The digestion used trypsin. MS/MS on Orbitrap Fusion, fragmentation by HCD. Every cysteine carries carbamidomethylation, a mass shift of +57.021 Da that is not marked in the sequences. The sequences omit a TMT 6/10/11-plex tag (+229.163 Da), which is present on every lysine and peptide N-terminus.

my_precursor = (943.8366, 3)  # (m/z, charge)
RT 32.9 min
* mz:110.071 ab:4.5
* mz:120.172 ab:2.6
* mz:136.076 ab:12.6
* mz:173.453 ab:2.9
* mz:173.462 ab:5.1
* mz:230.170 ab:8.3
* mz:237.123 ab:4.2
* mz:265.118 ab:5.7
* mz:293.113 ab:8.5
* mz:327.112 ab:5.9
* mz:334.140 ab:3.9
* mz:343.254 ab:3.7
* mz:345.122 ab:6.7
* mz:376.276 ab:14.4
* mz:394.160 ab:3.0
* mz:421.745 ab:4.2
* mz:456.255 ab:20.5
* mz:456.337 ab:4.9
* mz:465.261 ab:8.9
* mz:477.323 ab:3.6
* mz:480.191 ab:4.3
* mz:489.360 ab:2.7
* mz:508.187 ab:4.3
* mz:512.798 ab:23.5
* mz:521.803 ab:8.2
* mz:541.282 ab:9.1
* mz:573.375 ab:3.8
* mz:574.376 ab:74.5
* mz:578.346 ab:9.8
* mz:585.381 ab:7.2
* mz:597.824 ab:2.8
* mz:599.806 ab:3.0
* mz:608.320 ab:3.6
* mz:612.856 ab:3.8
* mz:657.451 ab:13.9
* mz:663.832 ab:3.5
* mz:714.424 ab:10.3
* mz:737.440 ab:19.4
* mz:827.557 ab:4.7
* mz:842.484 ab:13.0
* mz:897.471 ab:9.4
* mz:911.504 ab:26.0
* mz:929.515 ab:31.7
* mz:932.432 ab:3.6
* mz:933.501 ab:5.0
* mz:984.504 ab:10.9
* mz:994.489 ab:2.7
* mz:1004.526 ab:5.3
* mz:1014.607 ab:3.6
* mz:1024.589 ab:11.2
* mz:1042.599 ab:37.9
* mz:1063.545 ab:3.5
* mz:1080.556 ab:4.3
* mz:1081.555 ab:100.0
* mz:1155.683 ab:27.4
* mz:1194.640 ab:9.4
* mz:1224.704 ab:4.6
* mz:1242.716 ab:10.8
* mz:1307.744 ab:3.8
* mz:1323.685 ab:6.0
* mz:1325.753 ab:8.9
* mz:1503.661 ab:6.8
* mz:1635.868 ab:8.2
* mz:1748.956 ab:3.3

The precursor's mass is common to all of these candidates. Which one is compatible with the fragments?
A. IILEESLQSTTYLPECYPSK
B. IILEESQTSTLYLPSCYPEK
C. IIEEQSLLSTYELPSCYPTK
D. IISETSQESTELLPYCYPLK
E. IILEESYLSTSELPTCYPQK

C, which is IIEEQSLLSTYELPSCYPTK.

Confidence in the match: 0.99
Assignments:
376.276 → y1 +K
477.323 → y2 +T
574.376 → y3 +P
737.440 → y4 +Y
897.471 → y5 +C
984.504 → y6 +S
1081.555 → y7 +P
541.282 → y7(2+)
1194.640 → y8 +L
597.824 → y8(2+)
1323.685 → y9 +E
343.254 → b1 +I
456.337 → b2 +I
585.381 → b3 +E
714.424 → b4 +E
842.484 → b5 +Q
929.515 → b6 +S
1042.599 → b7 +L
1155.683 → b8 +L
1242.716 → b9 +S
1635.868 → b12 +TYE
1748.956 → b13 +L
1063.545 → y7-H2O
911.504 → b6-H2O
1024.589 → b7-H2O
1224.704 → b9-H2O
1325.753 → b10-H2O
1014.607 → a7
237.123 → internal-TY-CO
265.118 → internal-TY
293.113 → internal-YE
327.112 → internal-PSC-H2O
345.122 → internal-PSC
394.160 → internal-TYE
508.187 → internal-PSCY
136.076 → imm. Y
230.170 → intact tag